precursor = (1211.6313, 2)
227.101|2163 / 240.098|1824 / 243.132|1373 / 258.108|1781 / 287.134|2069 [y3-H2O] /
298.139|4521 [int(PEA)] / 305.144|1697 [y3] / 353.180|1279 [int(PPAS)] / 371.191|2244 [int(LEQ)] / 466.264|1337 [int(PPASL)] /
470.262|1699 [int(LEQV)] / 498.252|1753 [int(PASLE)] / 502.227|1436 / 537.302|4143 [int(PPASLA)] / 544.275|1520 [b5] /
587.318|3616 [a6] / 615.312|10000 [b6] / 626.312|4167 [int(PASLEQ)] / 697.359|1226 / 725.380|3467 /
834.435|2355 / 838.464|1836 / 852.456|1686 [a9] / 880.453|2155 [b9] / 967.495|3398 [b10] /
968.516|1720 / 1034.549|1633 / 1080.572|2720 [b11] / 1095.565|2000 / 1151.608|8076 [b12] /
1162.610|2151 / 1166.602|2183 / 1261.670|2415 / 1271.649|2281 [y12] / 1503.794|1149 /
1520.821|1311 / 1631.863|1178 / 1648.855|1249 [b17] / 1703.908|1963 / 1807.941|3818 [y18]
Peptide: LGFPEAPPASLAPASLEQVLEQAS 90%
Formula: C109H172N26O36
Calculated monoisotopic mass: 2421.2428 Da
Precursor error: +2.2 ppm
Explained intensity: 65%
Bond coverage: 8 of 23
From protein: Pyochelin biosynthetic protein PchG (pchG, Q9HWG5)
Neutral mass: 2421.248 Da
Residues the ladder does not order: L1-E5, P7-A9, P13-E17, Q18-E21, Q22-S24

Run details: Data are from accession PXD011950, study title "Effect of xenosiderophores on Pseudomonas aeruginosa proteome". Derived from Pseudomonas aeruginosa PAO1. Conditions of this sample: strain: PAO1; material: cell lysate; medium: iron-starvation medium. Digestion of the proteins employed trypsin. Mass spectrometer: Q Exactive.